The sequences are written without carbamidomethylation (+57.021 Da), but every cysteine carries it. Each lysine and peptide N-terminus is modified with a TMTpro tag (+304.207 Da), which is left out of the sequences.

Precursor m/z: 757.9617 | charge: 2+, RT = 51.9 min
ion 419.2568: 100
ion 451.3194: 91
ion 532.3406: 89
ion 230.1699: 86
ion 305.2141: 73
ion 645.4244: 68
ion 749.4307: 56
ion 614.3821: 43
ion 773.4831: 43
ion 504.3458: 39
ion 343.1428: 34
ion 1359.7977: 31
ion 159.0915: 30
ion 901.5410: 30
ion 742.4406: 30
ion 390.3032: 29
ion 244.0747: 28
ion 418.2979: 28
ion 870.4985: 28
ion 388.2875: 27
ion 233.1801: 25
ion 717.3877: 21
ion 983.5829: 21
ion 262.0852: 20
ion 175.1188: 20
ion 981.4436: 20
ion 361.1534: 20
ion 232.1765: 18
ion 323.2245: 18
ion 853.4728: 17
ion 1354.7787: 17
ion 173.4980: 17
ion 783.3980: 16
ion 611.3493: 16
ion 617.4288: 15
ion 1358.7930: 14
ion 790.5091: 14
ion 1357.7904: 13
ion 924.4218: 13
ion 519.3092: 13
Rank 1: NIIQQYK (tentative); else NLLQQYK (tentative); else NLIQQYK (speculative)
I/L variants: identical fragment masses.
Ion assignments, assuming the first:
419.26,b1+
451.32,y1+
532.34,b2+
305.21,cleaved tag
645.42,b3+
614.38,y2+
773.48,b4+
504.35,a2+
901.54,b5+
742.44,y3+
870.50,y4+
983.58,y5+
853.47,y4-NH3+
617.43,a3+

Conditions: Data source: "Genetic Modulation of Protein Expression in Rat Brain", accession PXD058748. In terms of species, the sample is from Rattus norvegicus. Experimental condition: material: whole brain. The enzyme used for digestion was trypsin. The mass spectrometer used was Orbitrap Fusion, with HCD as the fragmentation method.